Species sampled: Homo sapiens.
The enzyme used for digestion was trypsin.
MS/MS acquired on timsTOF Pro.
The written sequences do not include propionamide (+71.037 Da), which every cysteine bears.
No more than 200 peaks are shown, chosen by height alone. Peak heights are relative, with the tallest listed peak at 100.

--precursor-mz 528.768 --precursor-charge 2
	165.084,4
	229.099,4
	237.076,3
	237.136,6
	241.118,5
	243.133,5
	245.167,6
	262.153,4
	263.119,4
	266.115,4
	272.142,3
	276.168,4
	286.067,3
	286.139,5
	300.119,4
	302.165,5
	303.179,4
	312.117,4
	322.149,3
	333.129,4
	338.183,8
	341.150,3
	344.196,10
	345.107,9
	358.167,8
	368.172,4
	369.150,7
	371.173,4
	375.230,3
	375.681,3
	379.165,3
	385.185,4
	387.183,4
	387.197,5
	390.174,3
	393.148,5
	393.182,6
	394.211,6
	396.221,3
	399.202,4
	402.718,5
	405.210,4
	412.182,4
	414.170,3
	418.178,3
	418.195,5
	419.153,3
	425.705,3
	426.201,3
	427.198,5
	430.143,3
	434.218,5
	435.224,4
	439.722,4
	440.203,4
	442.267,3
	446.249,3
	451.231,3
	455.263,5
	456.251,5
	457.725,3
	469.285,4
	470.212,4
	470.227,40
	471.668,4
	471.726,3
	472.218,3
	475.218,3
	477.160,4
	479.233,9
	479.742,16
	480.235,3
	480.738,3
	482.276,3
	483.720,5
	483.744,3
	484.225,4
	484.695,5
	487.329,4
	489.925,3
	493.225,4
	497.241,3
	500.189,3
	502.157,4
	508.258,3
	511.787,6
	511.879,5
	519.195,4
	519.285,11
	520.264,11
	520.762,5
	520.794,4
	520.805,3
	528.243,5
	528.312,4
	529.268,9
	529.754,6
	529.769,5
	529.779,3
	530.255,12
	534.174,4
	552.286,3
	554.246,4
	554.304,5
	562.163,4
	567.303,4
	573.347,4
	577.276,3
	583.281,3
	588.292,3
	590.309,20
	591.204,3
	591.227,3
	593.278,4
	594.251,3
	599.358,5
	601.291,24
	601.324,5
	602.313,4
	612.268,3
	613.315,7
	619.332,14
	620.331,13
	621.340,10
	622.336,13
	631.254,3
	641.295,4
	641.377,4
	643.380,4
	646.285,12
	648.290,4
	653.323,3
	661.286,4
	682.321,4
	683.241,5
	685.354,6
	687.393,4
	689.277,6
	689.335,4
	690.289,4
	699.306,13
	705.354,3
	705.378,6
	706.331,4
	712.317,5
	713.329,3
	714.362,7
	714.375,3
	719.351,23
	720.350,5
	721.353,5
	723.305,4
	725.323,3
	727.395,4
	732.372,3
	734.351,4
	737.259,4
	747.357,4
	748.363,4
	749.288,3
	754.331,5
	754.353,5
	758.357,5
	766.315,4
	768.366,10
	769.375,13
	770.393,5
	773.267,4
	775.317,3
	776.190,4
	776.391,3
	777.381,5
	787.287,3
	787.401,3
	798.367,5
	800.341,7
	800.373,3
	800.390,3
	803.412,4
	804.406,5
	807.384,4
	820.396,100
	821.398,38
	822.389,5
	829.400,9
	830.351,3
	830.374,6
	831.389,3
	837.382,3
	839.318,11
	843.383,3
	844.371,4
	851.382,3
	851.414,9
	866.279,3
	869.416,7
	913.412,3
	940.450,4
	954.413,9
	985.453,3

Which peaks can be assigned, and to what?
- 237.136: b2
- 303.179: y2
- 338.183: b3
- 387.197: y3-NH3
- 470.227: y7-H2O²⁺
- 479.233: y7²⁺
- 590.309: y4
- 719.351: y5
- 720.350: y5 iso1
- 754.353: b6
- 820.396: y6
- 821.398: y6 iso1

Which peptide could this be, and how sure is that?
VHTEWTQR [95%]

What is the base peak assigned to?
The ion y6 gives the peak at m/z 820.396; it corresponds to the last 6 residues (TEWTQR), charge 1+.